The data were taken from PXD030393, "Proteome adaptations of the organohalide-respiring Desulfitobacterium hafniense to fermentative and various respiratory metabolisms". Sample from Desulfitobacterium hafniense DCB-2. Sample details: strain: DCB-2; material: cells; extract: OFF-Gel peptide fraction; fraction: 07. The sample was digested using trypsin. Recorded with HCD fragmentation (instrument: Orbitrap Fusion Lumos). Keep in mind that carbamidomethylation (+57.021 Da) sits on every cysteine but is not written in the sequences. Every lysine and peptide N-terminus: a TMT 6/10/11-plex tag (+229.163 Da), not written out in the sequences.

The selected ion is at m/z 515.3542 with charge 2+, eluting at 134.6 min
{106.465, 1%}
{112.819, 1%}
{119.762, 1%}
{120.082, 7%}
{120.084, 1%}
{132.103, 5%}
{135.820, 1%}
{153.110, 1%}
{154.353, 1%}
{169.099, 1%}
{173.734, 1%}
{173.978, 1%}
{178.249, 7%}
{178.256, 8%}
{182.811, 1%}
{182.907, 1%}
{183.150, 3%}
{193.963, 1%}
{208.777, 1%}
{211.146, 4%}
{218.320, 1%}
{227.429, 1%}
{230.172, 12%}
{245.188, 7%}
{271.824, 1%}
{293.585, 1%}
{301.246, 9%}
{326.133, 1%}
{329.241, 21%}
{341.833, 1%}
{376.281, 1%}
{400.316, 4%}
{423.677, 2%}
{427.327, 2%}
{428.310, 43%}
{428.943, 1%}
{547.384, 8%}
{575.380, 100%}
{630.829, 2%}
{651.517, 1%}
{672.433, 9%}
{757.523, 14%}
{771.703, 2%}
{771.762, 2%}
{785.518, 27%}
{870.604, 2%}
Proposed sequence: VVFPLLL (confidence 0.98)
Mods: only the fixed ones
Precursor error: +9.9 ppm
Intensity explained: 83%
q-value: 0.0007
Protein's organism: Desulfitobacterium hafniense
Specificity: one end was not made by the enzyme
Stretches of unproven order: none
Assignments: 120.08 (Imm-F); 132.10 (y1); 183.15 (int PL-CO); 211.15 (int PL); 230.17 (tag ion); 245.19 (y2); 301.25 (a1); 329.24 (b1); 400.32 (a2); 428.31 (b2); 547.38 (a3); 575.38 (b3); 672.43 (b4); 757.52 (a5); 785.52 (b5)